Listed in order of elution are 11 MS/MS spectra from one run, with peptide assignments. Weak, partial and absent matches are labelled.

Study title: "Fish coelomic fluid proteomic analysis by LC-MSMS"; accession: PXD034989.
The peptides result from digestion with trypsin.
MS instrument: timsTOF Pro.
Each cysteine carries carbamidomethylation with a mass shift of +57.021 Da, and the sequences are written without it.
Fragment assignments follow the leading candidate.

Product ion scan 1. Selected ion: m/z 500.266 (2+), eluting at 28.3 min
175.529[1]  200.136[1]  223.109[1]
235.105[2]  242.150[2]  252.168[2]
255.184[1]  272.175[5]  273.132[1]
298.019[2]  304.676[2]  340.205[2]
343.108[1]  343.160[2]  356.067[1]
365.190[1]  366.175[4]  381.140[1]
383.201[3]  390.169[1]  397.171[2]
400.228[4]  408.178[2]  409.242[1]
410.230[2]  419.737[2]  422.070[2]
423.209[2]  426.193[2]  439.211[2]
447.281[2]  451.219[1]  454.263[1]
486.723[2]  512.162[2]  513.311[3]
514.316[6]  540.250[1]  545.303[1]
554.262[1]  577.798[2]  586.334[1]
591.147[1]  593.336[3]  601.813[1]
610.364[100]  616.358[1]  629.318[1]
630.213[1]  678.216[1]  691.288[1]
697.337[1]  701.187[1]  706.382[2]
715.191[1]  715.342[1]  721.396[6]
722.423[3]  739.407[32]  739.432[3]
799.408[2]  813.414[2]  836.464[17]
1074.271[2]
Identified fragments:
272.175 y2 +PR
400.228 y3 +Q
513.311 y4 +I
610.364 y5 +P
739.407 y6 +E
836.464 y7 +P
390.169 b3 +YPE
383.201 y3-NH3
593.336 y5-NH3
721.396 y6-H2O
242.150 int IQ
Ranking:
1. YPEPIQPR	99%
Intensity explained: 67% | Bonds covered: 6 of 7 | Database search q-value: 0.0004

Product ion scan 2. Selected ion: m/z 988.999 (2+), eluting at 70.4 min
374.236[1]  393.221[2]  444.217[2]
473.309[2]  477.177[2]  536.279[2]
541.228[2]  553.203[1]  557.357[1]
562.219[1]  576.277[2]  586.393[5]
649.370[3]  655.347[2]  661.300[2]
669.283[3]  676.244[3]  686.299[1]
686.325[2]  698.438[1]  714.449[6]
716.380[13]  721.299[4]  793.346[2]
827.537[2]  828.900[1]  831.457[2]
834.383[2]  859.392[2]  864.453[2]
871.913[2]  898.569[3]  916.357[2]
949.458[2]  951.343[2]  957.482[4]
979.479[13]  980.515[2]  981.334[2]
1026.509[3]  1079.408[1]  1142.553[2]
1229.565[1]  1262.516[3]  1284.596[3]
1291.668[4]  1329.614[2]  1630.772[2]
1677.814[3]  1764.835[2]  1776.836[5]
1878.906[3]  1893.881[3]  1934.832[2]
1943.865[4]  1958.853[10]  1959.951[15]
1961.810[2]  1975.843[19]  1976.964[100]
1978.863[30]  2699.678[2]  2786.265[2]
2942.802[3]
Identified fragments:
374.236 y3 +NLK
473.309 y4 +V
586.393 y5 +I
714.449 y6 +Q
827.537 y7 +I
898.569 y8 +A
1291.668 y11 +DMM(ox)
1776.836 y15
444.217 b4
686.299 b6 +NQ
1079.408 b9 +DMM(ox)
1630.772 y14-NH3
541.228 b5-NH3
669.283 b6-NH3
1976.964 precursor
Ranking:
1. SLENNQDMM(ox)AIQIVNLK	45%
2. SLENNQDM(ox)MAIQIVNLK	40%

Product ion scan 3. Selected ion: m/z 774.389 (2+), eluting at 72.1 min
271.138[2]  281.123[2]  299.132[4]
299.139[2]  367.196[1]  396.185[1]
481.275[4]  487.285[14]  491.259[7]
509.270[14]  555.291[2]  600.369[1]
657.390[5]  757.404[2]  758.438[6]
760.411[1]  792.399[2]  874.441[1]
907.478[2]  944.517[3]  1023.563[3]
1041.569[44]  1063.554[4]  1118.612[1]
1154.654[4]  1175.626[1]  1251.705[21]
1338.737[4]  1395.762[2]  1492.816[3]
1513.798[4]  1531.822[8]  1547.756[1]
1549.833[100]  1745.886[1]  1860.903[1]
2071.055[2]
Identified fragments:
760.411 y7
907.478 y8 +F
Ranking:
1. NDGSGPIFEIISNGK	60%

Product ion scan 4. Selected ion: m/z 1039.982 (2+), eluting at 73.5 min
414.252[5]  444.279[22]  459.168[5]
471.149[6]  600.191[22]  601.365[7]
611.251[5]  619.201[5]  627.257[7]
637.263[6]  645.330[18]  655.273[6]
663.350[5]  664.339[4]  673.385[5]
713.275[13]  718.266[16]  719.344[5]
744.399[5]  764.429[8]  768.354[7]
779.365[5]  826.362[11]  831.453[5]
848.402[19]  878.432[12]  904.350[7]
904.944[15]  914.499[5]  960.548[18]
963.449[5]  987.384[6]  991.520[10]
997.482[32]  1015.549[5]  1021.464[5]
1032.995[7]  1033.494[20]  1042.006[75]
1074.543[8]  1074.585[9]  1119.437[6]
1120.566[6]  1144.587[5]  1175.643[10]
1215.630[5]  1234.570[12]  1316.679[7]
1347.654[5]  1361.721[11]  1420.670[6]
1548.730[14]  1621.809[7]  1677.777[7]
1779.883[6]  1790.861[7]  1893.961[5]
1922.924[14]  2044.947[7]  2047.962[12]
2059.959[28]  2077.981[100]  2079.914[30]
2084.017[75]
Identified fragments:
601.365 y5
764.429 y6 +Y
960.548 y8 +PV
1074.585 y9 +N
1175.643 y10 +T
1361.721 y11 +W
459.168 b4
619.201 b5 +C
718.266 b6 +V
904.350 b7 +W
1119.437 b9 +TN
987.384 b8-H2O
Ranking:
1. EEEACVWTNPVYNIQVK	90%
Intensity explained: 13% | Bonds covered: 8 of 16 | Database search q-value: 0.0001

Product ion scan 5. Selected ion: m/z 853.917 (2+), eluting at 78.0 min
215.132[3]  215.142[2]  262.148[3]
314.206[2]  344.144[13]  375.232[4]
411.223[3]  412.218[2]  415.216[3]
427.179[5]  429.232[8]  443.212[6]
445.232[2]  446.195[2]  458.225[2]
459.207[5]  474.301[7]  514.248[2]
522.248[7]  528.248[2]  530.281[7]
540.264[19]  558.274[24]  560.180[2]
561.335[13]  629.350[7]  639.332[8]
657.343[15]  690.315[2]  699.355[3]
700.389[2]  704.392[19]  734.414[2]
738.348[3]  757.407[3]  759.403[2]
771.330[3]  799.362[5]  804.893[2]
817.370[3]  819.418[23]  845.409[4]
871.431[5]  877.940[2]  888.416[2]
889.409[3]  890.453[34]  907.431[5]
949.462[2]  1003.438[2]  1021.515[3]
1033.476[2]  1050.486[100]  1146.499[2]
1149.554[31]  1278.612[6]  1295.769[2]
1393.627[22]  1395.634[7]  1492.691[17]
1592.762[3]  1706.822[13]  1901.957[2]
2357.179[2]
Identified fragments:
704.392 y5
819.418 y6 +D
890.453 y7 +A
1050.486 y8 +C
1149.554 y9 +V
1592.762 y12 +WRT
558.274 b5
657.343 b6 +V
817.370 b7 +C
888.416 b8 +A
1003.438 b9 +D
540.264 b5-H2O
639.332 b6-H2O
799.362 b7-H2O
530.281 a5
629.350 a6
845.409 precursor-NH3^2+
1706.822 precursor
Ranking:
1. GGWRTVCADNWRTK	90%
Intensity explained: 62% | Bonds covered: 6 of 13 | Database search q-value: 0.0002

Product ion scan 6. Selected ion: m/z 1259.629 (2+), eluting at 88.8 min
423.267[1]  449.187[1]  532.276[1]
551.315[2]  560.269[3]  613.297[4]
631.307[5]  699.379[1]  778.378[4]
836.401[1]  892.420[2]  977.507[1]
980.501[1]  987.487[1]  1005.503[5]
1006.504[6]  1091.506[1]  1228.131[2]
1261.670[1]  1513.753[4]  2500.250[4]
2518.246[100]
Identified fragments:
423.267 y3 +YLK
551.315 y4 +Q
1513.753 y14
560.269 b5
631.307 b6 +A
778.378 b7 +F
892.420 b9 +GG
1005.503 b10 +L
613.297 b6-H2O
987.487 b10-H2O
532.276 a5
977.507 a10
2518.246 precursor
1006.504 b10 13C
Ranking:
1. EGM(ox)ILAFGGLPGDGVSYSSIQYLK	90%
Intensity explained: 92% | Bonds covered: 7 of 23 | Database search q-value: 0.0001

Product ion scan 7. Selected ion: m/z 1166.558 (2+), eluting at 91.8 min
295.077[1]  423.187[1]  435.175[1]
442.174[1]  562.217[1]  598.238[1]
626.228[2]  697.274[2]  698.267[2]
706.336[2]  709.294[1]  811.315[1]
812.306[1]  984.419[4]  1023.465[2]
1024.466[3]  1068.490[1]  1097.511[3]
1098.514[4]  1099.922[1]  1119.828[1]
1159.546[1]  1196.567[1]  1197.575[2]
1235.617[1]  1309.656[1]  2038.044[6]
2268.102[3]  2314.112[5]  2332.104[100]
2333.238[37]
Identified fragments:
706.336 y6
984.419 y8 +YD
1097.511 y9 +L
1196.567 y10 +V
1309.656 y11 +L
2038.044 y18
295.077 b2 +M(ox)M(ox)
626.228 b5 +PYA
697.274 b6 +A
811.315 b7 +N
1023.465 b9 +LV
1235.617 b11 +LV
598.238 a5
2332.104 precursor
1098.514 y9 13C
1197.575 y10 13C
Ranking:
1. M(ox)M(ox)PYAANLVLVLYDCSGNLR	90%
Intensity explained: 68% | Bonds covered: 9 of 19 | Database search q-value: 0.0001

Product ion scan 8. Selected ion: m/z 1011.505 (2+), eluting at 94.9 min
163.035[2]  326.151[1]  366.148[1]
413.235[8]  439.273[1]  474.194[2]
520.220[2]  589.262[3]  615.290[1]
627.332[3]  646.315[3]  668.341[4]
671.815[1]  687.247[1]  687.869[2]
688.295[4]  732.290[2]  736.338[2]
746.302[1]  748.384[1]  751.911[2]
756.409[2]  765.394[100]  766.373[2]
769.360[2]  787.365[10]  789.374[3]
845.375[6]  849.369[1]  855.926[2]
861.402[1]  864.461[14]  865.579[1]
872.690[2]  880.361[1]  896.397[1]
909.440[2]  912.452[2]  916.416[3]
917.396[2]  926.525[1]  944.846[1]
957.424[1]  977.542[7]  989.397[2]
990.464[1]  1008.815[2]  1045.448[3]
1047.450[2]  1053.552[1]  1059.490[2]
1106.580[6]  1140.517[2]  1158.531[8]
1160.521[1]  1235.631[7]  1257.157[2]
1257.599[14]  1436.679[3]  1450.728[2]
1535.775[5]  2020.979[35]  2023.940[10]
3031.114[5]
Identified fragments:
668.341 y6
765.394 y7 +P
864.461 y8 +V
977.542 y9 +L
1106.580 y10 +E
1235.631 y11 +E
413.235 b4
688.295 b6 +CD
787.365 b7 +V
1045.448 b9 +EE
1158.531 b10 +L
1257.599 b11 +V
1140.517 b10-H2O
366.148 int FMS
520.220 int PGFMS
Ranking:
1. AELVCDVEELVPGFMSVK	90%
Intensity explained: 58% | Bonds covered: 8 of 17 | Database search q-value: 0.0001

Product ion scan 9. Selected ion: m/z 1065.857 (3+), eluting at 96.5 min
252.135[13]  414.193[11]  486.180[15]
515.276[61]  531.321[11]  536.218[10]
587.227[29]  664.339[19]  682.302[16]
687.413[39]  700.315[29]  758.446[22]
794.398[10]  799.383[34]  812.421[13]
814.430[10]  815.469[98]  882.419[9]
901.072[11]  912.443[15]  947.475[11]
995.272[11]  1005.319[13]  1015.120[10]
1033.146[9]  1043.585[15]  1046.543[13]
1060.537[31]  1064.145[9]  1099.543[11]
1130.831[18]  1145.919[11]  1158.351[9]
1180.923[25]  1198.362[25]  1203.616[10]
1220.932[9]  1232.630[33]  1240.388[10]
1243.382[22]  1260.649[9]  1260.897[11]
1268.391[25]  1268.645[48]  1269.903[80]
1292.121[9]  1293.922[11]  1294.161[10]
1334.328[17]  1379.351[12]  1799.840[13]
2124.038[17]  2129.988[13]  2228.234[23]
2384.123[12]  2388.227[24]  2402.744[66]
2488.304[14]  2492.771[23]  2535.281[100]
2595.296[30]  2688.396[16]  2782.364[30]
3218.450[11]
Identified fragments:
531.321 y5
687.413 y7 +GV
758.446 y8 +A
815.469 y9 +G
1043.585 y11 +DI
2384.123 y23
2782.364 y27
414.193 b4
812.421 b8
1060.537 b10 +TF
682.302 b7-NH3
794.398 b8-H2O
Ranking:
1. DAVQPTSLTFSNDGGEIYWADIGAGVIGSVR	90%
Intensity explained: 22% | Bonds covered: 8 of 30 | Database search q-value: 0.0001

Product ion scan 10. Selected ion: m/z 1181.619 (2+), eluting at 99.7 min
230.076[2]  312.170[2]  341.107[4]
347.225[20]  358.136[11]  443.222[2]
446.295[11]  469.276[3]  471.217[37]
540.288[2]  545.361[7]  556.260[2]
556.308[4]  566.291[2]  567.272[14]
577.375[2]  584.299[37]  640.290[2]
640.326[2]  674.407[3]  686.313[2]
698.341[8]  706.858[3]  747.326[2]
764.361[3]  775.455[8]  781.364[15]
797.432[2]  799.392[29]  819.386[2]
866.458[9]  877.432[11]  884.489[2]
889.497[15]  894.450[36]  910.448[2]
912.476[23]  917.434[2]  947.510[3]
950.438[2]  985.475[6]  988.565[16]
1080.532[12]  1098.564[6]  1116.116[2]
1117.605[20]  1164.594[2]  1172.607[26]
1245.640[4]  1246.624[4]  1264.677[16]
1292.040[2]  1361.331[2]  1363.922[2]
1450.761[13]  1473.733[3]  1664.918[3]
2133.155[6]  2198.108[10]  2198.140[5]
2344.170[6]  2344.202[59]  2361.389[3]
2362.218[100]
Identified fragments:
347.225 y3 +SLK
446.295 y4 +V
545.361 y5 +V
674.407 y6 +E
775.455 y7 +T
889.497 y8 +N
988.565 y9 +V
1117.605 y10 +E
1264.677 y11 +F
1450.761 y12 +W
2133.155 y18
230.076 b2 +DN
358.136 b3 +Q
471.217 b4 +L
584.299 b5 +I
698.341 b6 +N
799.392 b7 +T
912.476 b8 +L
1098.564 b9 +W
1245.640 b10 +F
1473.733 b12 +EV
341.107 b3-NH3
566.291 b5-H2O
567.272 b5-NH3
1080.532 b9-H2O
2198.108 b19-H2O
443.222 a4
556.308 a5
1172.607 precursor-H2O^2+
2362.218 precursor
469.276 int NQLI
Ranking:
1. DNQLINTLWFEVNTEVVSLK	99%
Intensity explained: 70% | Bonds covered: 16 of 19 | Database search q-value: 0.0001

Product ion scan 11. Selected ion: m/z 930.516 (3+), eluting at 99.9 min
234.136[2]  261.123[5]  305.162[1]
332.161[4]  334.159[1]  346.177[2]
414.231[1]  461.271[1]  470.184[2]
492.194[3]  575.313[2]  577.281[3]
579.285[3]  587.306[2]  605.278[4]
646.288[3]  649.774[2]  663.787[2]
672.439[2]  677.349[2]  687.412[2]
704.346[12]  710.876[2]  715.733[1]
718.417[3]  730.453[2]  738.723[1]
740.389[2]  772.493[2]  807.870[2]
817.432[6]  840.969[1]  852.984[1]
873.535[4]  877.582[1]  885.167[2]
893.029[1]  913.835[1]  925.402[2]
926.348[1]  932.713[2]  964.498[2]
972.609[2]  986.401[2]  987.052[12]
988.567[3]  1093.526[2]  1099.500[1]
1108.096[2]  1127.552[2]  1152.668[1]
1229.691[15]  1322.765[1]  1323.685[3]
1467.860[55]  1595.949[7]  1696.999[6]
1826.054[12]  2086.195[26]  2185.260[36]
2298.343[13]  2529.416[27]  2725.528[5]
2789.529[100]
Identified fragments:
772.493 y7
873.535 y8 +T
972.609 y9 +V
1467.860 y14
1595.949 y15 +K
1696.999 y16 +T
1826.054 y17 +E
987.052 y18^2+ +F
2086.195 y19 +L
2185.260 y20 +V
2298.343 y21 +I
1229.691 y22^2+ +C
2529.416 y23 +A
261.123 b2 +M(ox)L
332.161 b3 +A
492.194 b4 +C
605.278 b5 +I
704.346 b6 +V
817.432 b7 +L
964.498 b8 +F
577.281 a5
2789.529 precursor
Ranking:
1. M(ox)LACIVLFETKPPMGLVTTLANILK	99%
Intensity explained: 82% | Bonds covered: 13 of 24 | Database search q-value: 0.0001